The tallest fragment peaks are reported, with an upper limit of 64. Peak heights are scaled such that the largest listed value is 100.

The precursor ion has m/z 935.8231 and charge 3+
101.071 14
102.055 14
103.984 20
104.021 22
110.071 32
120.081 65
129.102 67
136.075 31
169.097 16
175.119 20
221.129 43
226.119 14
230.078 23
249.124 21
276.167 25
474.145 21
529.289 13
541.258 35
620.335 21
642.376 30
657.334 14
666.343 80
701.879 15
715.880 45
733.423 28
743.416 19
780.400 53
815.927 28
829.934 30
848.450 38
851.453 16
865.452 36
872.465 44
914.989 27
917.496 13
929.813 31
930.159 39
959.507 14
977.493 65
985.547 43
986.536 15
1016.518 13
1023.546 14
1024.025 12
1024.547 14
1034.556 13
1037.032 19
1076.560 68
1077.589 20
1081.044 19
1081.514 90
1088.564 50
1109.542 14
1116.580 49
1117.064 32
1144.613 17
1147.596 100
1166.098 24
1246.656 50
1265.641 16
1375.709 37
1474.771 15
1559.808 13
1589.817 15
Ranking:
1) RVAAMLTELCKDVEVAVEDISKETR [0.99]
Molecular formula: C118H205N33O41S2; Theoretical neutral mass: 2804.4412 Da; Share of listed intensity explained: 59%; Backbone bonds with an ion: 18 of 24; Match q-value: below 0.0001; From protein: Transcriptional regulator, MarR family with acetyltransferase activity (Amuc_0834, B2UQD2); Location: 106-130; Residues whose order the peaks leave open: R1-M5, S21-E23
Explained peaks: 102.06 = Imm-E; 120.08 = b2-NH3++; 175.12 = y1; 276.17 = y2; 529.29 = b5; 620.34 = y5; 642.38 = b6; 657.33 = b12-H2O++; 666.34 = b12++; 715.88 = b13++; 733.42 = y6; 743.42 = b7; 780.40 = b14++; 829.93 = b15++; 848.45 = y7; 865.45 = b16++; 872.47 = b8; 914.99 = b17++; 929.81 = prec-H2O+++; 930.16 = prec-NH3+++; 977.49 = y8; 985.55 = b9; 1037.03 = b19++; 1076.56 = y9; 1088.56 = b10; 1147.60 = y10; 1246.66 = y11; 1265.64 = b23++; 1375.71 = y12; 1474.77 = y13; 1559.81 = b14; 1589.82 = y14

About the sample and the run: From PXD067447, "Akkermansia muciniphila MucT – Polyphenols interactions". The sample originates from Akkermansia muciniphila ATCC BAA-835. Sample details: strain: MucT (ATCC BAA-835); material: cells; medium: basal medium; treatment: vehicle control; time: 21 h. The peptides result from digestion with trypsin. Tandem mass spectra were obtained on Orbitrap Exploris 480 by means of HCD fragmentation.